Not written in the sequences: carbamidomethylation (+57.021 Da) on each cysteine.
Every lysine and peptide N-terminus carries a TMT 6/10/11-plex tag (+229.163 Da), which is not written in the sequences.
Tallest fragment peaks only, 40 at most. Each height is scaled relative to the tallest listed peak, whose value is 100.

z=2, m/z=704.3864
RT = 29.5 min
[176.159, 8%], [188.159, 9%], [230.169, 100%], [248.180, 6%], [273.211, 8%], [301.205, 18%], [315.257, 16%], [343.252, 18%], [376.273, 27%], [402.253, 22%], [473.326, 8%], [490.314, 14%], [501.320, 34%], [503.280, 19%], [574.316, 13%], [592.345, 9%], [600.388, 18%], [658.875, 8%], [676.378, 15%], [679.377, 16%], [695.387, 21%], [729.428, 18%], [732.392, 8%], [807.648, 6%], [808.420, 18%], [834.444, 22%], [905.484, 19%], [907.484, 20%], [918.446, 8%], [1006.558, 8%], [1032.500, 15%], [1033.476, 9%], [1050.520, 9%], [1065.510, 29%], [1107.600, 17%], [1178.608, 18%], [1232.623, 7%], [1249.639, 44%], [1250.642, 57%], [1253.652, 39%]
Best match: LCAGTGENK - 99%
PTMs: only the fixed ones
Molecular formula: C53[13C]8H104N14[15N]2O19S
Monoisotopic mass: 1406.7593 Da
Share of listed intensity explained: 41%
Bonds covered: 6 of 8
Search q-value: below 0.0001
From protein: Lactotransferrin (LTF, A0ABI7ZHK1)
Protein's organism: Felis catus
Order taken from the database: G4-T5, G6-E7
Ions assigned: 230.17 tag ion, 315.26 a1, 343.25 b1, 376.27 y1, 490.31 y2, 503.28 b2, 574.32 b3, 676.38 y4, 732.39 b5, 834.44 y6, 905.48 y7, 918.45 b7, 1032.50 b8, 1065.51 y8
Apparently also in the isolation window: ATVVESSEK/2 at m/z 704.41, with 402.25 b2, 501.32 b3, 592.35 y3, 600.39 b4, 679.38 y4, 729.43 b5, 808.42 y5, 907.48 y6, 1006.56 y7, 1107.60 y8

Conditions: The sample was obtained from Felis catus. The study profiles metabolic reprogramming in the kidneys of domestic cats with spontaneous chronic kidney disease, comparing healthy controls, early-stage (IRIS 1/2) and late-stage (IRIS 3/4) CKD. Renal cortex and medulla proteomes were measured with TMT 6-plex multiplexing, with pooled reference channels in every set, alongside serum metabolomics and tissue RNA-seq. The proteins had been digested by trypsin. The measurements were made on Orbitrap Fusion Lumos.